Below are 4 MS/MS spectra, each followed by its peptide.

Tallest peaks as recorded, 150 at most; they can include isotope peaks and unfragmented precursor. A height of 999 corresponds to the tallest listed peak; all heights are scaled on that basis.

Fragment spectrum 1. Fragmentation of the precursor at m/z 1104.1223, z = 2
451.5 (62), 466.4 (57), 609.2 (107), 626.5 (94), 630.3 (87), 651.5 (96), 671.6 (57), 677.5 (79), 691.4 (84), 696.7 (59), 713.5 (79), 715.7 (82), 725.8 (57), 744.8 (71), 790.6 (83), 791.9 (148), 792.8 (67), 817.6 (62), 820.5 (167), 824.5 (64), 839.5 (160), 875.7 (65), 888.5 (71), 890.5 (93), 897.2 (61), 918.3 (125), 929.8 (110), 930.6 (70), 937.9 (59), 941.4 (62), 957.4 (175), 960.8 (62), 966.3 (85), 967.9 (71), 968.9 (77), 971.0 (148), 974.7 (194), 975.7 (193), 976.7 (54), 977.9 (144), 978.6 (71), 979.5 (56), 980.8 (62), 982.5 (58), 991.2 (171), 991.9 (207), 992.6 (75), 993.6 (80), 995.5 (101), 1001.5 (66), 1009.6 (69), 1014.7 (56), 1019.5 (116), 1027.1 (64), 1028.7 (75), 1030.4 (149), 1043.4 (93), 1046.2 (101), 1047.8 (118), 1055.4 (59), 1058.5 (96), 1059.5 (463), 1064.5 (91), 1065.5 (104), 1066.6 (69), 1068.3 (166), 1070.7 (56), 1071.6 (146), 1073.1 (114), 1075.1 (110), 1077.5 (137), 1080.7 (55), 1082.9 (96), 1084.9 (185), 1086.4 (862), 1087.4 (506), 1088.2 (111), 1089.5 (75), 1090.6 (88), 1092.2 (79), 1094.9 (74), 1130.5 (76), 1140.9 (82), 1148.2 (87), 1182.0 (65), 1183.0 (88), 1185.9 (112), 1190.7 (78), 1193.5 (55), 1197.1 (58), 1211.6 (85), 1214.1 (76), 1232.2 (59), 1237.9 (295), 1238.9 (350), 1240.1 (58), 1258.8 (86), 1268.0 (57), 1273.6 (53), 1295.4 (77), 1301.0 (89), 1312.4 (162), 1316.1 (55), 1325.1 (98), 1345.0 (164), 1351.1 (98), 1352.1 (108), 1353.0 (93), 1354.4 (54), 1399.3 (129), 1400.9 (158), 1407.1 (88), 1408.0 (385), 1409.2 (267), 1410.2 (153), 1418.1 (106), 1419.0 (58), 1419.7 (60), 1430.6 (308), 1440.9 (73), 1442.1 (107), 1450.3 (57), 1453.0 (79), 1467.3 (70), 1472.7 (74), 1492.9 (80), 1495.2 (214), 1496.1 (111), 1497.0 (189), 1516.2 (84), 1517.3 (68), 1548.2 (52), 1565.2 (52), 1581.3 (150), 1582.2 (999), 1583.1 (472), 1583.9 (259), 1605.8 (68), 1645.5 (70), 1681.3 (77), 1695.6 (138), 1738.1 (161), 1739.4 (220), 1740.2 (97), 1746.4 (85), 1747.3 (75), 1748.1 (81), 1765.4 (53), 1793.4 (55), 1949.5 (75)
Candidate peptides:
1. IITAAGVSSGIDM(+15.99)ALYLAALLK (confidence 99%)
What each peak is: 626.5 (b7) | 713.5 (b8) | 791.9 (y15++ or y7) | 991.2 (y20++) | 1047.8 (y21++) | 1237.9 (y11) | 1351.1 (y12) | 1408.0 (y13) | 1409.2 (y13 M+1) | 1495.2 (y14) | 1496.1 (y14 M+1) | 1582.2 (y15) | 1583.1 (y15 M+1) | 1738.1 (y17)

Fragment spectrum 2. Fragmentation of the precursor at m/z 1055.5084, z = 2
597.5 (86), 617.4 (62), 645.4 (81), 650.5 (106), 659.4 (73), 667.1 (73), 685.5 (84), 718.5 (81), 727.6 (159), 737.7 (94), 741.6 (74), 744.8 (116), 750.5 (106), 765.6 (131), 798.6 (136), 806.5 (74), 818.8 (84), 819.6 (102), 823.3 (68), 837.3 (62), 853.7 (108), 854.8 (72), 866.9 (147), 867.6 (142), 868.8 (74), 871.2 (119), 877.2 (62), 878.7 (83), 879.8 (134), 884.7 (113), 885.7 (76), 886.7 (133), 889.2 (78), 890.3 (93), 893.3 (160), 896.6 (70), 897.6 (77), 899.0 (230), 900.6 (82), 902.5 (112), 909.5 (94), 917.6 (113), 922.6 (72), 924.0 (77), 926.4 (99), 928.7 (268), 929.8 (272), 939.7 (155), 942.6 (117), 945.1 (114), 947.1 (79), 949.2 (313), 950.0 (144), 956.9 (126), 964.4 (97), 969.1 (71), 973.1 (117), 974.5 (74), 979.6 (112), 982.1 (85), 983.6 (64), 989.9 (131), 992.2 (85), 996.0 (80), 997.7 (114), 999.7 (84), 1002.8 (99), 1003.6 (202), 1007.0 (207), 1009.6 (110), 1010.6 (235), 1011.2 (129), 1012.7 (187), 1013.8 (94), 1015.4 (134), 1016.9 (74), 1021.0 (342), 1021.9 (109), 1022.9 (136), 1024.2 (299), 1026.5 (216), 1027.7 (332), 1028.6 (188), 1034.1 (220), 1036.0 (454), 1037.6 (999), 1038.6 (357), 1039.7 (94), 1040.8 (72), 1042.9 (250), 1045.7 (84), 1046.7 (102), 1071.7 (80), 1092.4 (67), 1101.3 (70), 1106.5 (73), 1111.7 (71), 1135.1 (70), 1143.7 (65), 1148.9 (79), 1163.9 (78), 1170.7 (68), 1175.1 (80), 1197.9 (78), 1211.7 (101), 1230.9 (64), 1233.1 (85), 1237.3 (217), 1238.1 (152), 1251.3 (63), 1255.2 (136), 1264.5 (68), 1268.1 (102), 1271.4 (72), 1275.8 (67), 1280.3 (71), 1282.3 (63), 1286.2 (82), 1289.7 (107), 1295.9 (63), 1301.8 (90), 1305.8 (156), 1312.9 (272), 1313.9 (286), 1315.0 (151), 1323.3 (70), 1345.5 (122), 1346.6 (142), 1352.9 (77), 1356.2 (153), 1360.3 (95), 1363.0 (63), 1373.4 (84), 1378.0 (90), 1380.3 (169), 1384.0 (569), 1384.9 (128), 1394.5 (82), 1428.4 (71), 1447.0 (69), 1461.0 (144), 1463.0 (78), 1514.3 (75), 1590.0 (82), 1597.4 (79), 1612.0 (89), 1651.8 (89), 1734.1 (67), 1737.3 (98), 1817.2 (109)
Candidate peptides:
1. IINASDIASNAM(+15.99)QDENIFK (confidence 90%)
What each peak is: 597.5 (b6-NH3) | 650.5 (y5) | 727.6 (b7) | 765.6 (y6) | 798.6 (b8) | 867.6 (b9-H2O) | 942.6 (y17++) | 999.7 (b10) | 1046.7 (prec-H2O++) | 1111.7 (y9) | 1312.9 (y11) | 1384.0 (y12) | 1384.9 (y12 M+1) | 1461.0 (b14) | 1590.0 (b15) | 1612.0 (y14) | 1817.2 (b17)

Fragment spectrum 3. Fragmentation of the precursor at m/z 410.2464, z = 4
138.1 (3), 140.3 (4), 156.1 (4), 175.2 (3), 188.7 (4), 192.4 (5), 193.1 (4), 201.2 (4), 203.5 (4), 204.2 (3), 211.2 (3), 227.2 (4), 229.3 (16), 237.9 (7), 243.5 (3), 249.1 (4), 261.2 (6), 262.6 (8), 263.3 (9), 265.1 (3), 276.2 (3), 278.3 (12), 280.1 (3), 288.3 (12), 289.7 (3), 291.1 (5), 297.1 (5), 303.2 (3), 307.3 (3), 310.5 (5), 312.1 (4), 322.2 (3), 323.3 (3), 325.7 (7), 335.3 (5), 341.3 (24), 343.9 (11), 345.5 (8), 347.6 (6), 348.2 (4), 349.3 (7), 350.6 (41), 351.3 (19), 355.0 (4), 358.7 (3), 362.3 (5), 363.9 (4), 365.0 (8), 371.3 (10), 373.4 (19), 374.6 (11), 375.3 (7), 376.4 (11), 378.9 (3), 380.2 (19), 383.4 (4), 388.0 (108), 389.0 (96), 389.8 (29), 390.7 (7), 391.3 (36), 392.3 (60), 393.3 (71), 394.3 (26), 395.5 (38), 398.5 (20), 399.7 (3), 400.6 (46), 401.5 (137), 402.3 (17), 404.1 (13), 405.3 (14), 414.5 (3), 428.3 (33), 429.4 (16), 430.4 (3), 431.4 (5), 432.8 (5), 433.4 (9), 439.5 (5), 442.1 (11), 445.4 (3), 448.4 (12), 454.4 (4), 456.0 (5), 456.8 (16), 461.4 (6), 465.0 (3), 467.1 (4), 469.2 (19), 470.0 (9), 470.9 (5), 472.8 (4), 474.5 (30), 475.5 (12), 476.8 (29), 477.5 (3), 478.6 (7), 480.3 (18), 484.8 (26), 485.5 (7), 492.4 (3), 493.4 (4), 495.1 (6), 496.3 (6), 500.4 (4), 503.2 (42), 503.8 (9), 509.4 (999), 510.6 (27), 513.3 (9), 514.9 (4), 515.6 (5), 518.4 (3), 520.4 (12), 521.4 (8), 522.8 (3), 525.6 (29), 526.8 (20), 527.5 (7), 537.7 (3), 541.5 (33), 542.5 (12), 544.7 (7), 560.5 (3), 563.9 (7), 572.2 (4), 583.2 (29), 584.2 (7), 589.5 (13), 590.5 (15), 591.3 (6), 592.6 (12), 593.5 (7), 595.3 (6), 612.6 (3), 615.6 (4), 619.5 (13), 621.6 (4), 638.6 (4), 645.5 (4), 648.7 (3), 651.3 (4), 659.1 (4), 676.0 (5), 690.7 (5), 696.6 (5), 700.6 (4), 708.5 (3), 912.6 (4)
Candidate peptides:
1. IPLHHKPLLDWIR (confidence 90%)
What each peak is: 476.8 (y11+++) | 509.4 (y12+++) | 525.6 (b9++) | 583.2 (b10++)

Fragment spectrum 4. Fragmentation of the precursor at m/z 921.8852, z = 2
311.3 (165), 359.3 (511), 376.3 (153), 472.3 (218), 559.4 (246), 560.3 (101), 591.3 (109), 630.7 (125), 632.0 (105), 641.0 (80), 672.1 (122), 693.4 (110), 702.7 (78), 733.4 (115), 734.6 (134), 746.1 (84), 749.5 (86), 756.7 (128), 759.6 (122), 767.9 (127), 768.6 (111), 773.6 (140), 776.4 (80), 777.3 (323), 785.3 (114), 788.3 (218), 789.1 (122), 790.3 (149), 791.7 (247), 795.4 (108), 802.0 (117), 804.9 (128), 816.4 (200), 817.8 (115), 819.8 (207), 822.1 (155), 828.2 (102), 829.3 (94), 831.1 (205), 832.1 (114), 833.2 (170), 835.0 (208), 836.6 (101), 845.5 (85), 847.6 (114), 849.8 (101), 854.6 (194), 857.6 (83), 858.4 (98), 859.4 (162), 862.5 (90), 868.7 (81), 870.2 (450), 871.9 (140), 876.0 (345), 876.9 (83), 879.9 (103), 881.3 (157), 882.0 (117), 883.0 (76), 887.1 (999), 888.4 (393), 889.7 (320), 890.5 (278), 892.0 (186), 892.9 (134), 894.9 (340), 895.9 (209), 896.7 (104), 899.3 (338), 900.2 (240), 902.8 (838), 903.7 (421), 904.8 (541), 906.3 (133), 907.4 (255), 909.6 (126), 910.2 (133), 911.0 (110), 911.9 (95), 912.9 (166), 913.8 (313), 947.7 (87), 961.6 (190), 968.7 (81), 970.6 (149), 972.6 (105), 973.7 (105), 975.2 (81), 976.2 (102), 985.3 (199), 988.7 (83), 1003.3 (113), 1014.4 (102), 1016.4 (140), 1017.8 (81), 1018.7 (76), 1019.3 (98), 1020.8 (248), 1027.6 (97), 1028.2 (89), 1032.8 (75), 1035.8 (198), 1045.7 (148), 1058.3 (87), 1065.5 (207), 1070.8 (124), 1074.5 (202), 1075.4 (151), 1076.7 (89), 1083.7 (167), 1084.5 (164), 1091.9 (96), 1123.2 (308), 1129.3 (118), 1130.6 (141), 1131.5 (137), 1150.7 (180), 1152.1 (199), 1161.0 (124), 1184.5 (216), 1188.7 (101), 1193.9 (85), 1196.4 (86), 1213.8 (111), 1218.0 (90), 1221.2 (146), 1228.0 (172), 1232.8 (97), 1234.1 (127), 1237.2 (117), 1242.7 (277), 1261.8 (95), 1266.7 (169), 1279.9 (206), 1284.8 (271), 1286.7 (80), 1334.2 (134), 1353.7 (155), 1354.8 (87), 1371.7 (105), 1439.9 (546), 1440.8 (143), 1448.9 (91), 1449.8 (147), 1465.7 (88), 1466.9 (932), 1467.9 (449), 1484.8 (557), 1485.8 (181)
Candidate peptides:
1. C(+57.02)SGVC(+57.02)EDFEEASIPSR (confidence 99%)
What each peak is: 359.3 (y3) | 376.3 (a4) | 472.3 (y4) | 559.4 (y5) | 560.3 (y5 M+1) | 630.7 (y6) | 693.4 (b6) | 759.6 (y7) | 888.4 (y8) | 1035.8 (y9) | 1150.7 (y10) | 1266.7 (b11-H2O) | 1279.9 (y11) | 1353.7 (b12-H2O) | 1354.8 (b12-H2O M+1) | 1371.7 (b12) | 1439.9 (y12) | 1440.8 (y12 M+1) | 1484.8 (b13) | 1485.8 (b13 M+1)

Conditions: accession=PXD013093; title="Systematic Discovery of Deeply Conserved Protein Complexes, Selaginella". Source species: Selaginella moellendorffii. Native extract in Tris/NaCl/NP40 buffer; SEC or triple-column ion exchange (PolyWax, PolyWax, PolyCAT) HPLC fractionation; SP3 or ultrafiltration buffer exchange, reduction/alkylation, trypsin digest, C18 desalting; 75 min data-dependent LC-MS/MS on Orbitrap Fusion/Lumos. The proteins had been digested by trypsin. The experiment used Orbitrap Fusion Lumos as its mass spectrometer. MS2 resolution: low (0.5 m/z tolerance).